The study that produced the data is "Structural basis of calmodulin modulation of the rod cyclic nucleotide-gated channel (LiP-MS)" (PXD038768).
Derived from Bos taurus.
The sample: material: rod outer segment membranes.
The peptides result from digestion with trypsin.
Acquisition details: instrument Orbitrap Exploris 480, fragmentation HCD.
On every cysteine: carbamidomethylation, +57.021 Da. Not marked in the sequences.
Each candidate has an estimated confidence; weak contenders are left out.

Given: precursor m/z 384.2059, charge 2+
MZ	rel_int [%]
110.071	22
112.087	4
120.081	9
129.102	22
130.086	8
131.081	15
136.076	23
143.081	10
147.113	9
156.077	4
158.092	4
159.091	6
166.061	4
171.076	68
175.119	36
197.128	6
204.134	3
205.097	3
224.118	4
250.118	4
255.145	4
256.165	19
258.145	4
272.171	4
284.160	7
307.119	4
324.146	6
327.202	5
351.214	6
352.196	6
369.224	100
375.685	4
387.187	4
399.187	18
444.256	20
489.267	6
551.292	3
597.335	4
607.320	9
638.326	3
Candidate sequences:
* PATEPPR [0.35]
* EATPPPR [0.25]
* something else [0.40]
Marked peaks, taking the likeliest candidate: R-NH3 immonium = 112.087 | y1-NH3 = 158.092 | y1 = 175.119 | y2-NH3 = 255.145 | y2 = 272.171 | y3-H2O = 351.214 | y3-NH3 = 352.196 | y3 = 369.224 | precursor-NH3(2+) = 375.685 | b4 = 399.187